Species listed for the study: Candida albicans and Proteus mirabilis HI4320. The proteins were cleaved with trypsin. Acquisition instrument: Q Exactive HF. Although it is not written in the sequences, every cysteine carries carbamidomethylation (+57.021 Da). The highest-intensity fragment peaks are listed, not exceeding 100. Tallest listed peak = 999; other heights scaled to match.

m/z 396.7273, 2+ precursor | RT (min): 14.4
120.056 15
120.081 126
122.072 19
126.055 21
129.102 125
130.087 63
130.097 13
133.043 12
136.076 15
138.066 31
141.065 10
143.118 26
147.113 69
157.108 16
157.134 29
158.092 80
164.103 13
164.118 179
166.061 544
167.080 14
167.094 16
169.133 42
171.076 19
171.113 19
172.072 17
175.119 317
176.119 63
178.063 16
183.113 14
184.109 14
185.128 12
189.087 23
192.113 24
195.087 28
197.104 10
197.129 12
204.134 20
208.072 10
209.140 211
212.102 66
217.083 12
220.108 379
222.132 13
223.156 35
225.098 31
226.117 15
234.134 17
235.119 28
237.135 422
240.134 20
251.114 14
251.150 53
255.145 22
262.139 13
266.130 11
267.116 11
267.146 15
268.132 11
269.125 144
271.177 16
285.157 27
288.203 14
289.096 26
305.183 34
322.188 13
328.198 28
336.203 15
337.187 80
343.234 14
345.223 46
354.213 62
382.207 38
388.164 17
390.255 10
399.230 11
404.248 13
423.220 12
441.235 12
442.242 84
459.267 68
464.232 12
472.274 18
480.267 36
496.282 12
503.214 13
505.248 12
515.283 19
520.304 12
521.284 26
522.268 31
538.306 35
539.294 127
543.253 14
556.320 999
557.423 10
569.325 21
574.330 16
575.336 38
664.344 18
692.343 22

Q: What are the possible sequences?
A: VHPNGIR
Conf.: 99%

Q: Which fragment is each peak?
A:
ion	m/z
y5	556.320
b2	237.135
y1	175.119
a2	209.140
internal-PNG	269.125
y5-NH3	539.294
y4-NH3	442.242
y1-NH3	158.092
y4	459.267
internal-PN	212.102
y3	345.223
internal-PNGI	382.207
internal-HP	235.119
y3-NH3	328.198
internal-NGI	285.157
internal-GI-CO	143.118
internal-GI	171.113
internal-NG	172.072
y2-NH3	271.177
y1-H2O	157.108
y2	288.203
internal-PN-CO	184.109
b5	505.248

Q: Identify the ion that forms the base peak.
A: m/z 556.320, ion y5, the last 5 residues (PNGIR), charge 1+.